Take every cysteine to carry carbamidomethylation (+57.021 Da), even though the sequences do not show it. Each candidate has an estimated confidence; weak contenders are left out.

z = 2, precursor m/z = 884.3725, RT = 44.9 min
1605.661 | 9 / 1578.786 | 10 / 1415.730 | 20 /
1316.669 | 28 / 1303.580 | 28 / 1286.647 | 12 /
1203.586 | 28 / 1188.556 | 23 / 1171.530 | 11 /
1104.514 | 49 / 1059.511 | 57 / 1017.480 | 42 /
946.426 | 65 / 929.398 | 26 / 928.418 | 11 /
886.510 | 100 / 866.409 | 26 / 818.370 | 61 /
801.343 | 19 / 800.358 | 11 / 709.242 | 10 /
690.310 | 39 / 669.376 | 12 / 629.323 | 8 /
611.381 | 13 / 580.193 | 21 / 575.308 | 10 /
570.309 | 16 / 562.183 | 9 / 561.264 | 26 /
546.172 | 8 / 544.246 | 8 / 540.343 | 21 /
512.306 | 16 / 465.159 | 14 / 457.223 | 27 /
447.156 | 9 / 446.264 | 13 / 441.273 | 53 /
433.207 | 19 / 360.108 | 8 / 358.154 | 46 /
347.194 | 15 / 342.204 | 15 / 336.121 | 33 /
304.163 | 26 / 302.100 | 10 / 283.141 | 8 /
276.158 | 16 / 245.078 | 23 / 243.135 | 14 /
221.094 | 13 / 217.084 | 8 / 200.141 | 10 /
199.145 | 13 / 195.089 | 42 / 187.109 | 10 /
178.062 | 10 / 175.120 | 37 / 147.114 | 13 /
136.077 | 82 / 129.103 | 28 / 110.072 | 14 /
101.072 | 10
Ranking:
1) YGDEDELQQEQEER (prob. 99%)
Mods: none; Chemical formula: C71H106N20O33; Mass error: +4.1 ppm; Share of listed intensity explained: 49%; Cleavages seen: 12 of 13; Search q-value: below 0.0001; Order taken from the database: Y1-G2
Annotated peaks:
175.120  y1 +R
304.163  y2 +E
433.207  y3 +E
561.264  y4 +Q
690.310  y5 +E
818.370  y6 +Q
946.426  y7 +Q
1059.511  y8 +L
1188.556  y9 +E
1303.580  y10 +D
221.094  b2 +YG
336.121  b3 +D
465.159  b4 +E
580.193  b5 +D
709.242  b6 +E
544.246  y4-17
800.358  y6-18
801.343  y6-17
928.418  y7-18
929.398  y7-17
1171.530  y9-17
447.156  b4-18
562.183  b5-18
217.084  DE-28 internal
243.135  EL internal
245.078  DE internal
302.100  GDE internal
360.108  DED internal
101.072  immonium Q
136.077  immonium Y

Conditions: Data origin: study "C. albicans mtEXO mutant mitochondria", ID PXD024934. The sample under study is from Candida albicans. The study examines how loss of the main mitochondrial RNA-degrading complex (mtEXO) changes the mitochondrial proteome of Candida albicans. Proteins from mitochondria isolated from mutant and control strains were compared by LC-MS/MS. The sample: material: isolated mitochondria; extract: FASP trypsin digest. Protein cleavage by trypsin. Recorded with HCD fragmentation (instrument: LTQ Orbitrap Elite).